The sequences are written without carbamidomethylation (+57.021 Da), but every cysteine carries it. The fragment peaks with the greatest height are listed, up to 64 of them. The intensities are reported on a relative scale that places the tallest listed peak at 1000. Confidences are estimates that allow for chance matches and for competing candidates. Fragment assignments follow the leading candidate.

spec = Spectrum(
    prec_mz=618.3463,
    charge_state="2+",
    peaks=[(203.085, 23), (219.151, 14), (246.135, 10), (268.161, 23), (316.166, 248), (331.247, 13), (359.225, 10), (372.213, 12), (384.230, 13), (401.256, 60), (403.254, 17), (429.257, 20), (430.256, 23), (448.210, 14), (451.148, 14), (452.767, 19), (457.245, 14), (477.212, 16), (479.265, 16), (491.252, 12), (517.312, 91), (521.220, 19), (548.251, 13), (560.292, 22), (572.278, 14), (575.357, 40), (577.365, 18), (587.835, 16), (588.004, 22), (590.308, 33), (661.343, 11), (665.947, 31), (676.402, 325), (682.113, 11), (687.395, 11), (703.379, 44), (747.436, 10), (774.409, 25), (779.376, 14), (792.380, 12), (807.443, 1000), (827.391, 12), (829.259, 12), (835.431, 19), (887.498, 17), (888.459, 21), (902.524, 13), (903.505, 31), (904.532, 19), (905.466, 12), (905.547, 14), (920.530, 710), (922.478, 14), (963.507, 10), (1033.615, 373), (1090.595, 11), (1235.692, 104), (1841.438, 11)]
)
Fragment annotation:
- y(7), 807.443
- y(8), 920.530
- y(9), 1033.615
- y(6), 676.402
- b(3), 316.166
- parent, 1235.692
- y(9)++, 517.312
- a(4), 401.256
- y(5), 575.357
- y(8)-NH3, 903.505
- b(2), 203.085
- b(5), 560.292
- b(4), 429.257
- y(8)-H2O, 902.524
- b(8), 905.466
- b(7), 792.380
- b(6), 661.343
Match: AMLIMTMLLAK 0.99
Mods: none | Explained intensity: 82% | Protein: BH3-interacting domain death agonist (Bid, P70444) | Residues: 147-157 | Organism: Mus musculus | Neutral mass: 1234.678 Da | Residues the ladder does not order: A1-M2, L9-K11

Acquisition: The origin of the sample is Mus musculus. Sample details: material: kidney. The peptides result from digestion with trypsin. Acquired on timsTOF Pro. Where isotope peaks gave a fragment's charge, it was converted to its singly charged m/z.